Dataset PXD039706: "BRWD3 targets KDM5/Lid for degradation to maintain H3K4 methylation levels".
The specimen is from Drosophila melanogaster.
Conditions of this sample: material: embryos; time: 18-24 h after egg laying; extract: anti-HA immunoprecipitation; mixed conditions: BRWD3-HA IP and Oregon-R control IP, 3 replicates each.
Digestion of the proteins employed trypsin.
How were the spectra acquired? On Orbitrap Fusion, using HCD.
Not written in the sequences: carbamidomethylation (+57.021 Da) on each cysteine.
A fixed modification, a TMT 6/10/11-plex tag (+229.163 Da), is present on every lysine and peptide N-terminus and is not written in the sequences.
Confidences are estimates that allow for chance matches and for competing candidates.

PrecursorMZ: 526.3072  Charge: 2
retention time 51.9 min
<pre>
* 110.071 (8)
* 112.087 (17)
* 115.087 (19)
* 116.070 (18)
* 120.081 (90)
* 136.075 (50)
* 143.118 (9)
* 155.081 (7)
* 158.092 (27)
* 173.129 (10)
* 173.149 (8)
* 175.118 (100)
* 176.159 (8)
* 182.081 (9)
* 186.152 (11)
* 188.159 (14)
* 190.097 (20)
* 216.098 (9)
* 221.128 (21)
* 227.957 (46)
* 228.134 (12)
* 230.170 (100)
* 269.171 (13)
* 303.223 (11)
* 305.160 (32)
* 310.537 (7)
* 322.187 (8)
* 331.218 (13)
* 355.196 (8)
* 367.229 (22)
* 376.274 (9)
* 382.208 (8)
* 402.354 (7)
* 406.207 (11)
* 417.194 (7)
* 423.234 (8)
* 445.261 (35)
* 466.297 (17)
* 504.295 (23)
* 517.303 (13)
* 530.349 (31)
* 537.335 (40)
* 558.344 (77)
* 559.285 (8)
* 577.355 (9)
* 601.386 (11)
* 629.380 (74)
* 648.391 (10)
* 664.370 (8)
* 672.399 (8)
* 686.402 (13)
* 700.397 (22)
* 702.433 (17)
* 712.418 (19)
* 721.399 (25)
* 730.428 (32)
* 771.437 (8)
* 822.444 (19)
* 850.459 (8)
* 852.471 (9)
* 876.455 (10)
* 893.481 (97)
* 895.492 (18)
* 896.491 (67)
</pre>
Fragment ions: immonium R-NH3 112.09; immonium F 120.08; y1-NH3 158.09; y1 175.12; internal-GGL 228.13; whole tag 230.17; a1 303.22; y2-NH3 305.16; y2 322.19; b1 331.22; y3-NH3 406.21; y3 423.23; b3 445.26; precursor-H2O++ 517.30; a4 530.35; b4 558.34; a5 601.39; b5 629.38; y6 664.37; a6 702.43; b6-H2O 712.42; y7 721.40; b6 730.43
Potential peptides:
- TGGLATFR 0.99
Precursor error: -2.5 ppm
Bonds covered: 7 of 7
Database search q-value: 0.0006
Protein: Myosin 10A, isoform D (Myo10A, Q0KHU0)
Measured neutral mass: 1050.600 Da